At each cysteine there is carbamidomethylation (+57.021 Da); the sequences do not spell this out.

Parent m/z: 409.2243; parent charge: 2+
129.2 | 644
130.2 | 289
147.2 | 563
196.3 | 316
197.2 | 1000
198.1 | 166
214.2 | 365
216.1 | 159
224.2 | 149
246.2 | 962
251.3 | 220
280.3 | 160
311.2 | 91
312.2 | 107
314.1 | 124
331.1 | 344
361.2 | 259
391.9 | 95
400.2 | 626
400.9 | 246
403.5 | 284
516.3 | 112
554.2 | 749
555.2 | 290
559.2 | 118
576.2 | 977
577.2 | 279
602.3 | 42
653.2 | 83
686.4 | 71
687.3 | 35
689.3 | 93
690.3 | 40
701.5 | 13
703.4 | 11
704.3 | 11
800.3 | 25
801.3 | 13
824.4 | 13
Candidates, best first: {"QISQDVK": "99%"}
Intensity explained: 63% | Bonds covered: 5 of 6 | From protein: AMP deaminase 2 (Ampd2, Q9DBT5) | Residues the ladder does not order: S3-Q4
Assigned peaks: 129.2 = y(1)-18; 147.2 = y(1); 214.2 = a(2); 224.2 = b(2)-18; 246.2 = y(2); 311.2 = b(3)-18; 312.2 = b(3)-17; 361.2 = y(3); 400.2 = prec-18^2+; 554.2 = b(5)-18; 555.2 = b(5)-18 13C; 559.2 = y(5)-17; 576.2 = y(5); 577.2 = y(5) 13C; 653.2 = b(6)-18; 689.3 = y(6); 690.3 = y(6) 13C

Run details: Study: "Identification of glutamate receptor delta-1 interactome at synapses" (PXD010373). The sample is from Mus musculus. Sample details: strain: Swiss; material: brain synaptic membrane fraction; time: postnatal day 15; extract: immunoprecipitation, on-bead tryptic digest. The protease here was trypsin. These are HCD spectra acquired on Orbitrap Fusion Lumos. Fragment m/z values are accurate only to about 0.5.